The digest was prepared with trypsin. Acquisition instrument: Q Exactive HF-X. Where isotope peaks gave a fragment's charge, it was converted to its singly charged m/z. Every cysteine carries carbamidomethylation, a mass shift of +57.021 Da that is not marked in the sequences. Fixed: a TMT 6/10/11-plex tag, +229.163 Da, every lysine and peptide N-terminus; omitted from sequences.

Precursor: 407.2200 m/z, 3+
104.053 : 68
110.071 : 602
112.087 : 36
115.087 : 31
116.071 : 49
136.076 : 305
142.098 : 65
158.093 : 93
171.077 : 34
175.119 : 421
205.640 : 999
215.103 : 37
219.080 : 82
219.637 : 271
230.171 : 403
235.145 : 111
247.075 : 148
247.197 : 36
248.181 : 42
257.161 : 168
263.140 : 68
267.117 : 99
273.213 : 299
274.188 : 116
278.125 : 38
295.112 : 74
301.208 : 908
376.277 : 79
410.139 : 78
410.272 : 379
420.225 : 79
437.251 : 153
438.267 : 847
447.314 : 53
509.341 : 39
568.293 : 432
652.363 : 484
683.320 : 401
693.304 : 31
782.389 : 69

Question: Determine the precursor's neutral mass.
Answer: 1218.638 Da, where the mass equals 3 times (m/z − 1.00728).

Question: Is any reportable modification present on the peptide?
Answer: No.

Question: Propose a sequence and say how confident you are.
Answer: AHVDMYVR
Confidence: confident

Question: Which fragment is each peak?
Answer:
301.208: b1
438.267: b2
110.071: imm. H
652.363: b4
568.293: y4
175.119: y1
230.171: tag ion
683.320: y5
410.272: a2
136.076: imm. Y
273.213: a1
219.637: b2^2+
257.161: y2-17
437.251: y3
247.075: int(DM)
274.188: y2
235.145: int(YV-28)
267.117: int(MY-28)
158.093: y1-17
219.080: int(DM-28)
420.225: y3-17
410.139: int(DMY)
295.112: int(MY)
782.389: y6
263.140: int(YV)
104.053: imm. M
509.341: a3
215.103: int(VD)
112.087: imm. R-17

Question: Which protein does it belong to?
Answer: Transcriptional adapter 2-beta (TADA2B, Q86TJ2), residues 204 to 211.